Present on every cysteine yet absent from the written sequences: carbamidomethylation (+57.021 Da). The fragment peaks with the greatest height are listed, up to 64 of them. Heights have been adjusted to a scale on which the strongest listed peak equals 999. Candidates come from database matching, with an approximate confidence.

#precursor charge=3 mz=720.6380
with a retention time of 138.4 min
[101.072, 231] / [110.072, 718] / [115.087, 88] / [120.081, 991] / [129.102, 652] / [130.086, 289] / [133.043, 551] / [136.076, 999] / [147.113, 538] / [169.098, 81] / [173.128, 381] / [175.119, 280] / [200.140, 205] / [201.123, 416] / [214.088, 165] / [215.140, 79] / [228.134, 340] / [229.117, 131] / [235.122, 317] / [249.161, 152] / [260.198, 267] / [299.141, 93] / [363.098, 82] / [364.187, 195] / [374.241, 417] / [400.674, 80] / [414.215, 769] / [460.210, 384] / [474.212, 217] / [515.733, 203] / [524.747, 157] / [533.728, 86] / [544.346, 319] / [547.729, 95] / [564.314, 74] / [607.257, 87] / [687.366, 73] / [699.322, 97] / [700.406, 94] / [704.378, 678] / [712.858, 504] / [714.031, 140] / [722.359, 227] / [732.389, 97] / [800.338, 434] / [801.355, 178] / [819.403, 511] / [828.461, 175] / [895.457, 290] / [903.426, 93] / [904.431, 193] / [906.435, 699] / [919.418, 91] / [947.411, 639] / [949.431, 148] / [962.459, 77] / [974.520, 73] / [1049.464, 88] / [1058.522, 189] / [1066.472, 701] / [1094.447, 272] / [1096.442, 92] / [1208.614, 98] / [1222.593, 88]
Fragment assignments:
147.113  y1 +K
260.198  y2 +L
374.241  y3 +N
544.346  y5 +GL
704.378  y6 +C
819.403  y7 +D
906.435  y8 +S
1066.472  y9 +C
607.257  y10++ +M[Oxidation]
414.215  b3 +LYH
800.338  b6 +PEC
400.674  b6++
947.411  b7 +F
474.212  b7++
1094.447  b8 +M[Oxidation]
547.729  b8++
129.102  y1-H2O
130.086  y1-NH3
249.161  a2
919.418  a7
200.140  internal LN-CO
228.134  internal LN
235.122  internal HP
363.098  internal CSD
110.072  imm. H
120.081  imm. F
133.043  imm. C(cam)
136.076  imm. Y
Proposed sequence: LYHPECFM[Oxidation]CSDCGLNLK, 0.99
Modified residues: oxidation on M8
Chemical formula: C91H138N24O29S4
Precursor mass error: -1.0 ppm
Matched intensity: 67%
Bonds covered: 11 of 16
Source protein: PDZ and LIM domain protein 4 (PDLIM4, P50479)
Measured neutral mass: 2158.892 Da

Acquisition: The sample was taken from Homo sapiens. Sample details: material: cell line; strain: IOSE7675. Digested with trypsin. Note that fragmentation was by HCD.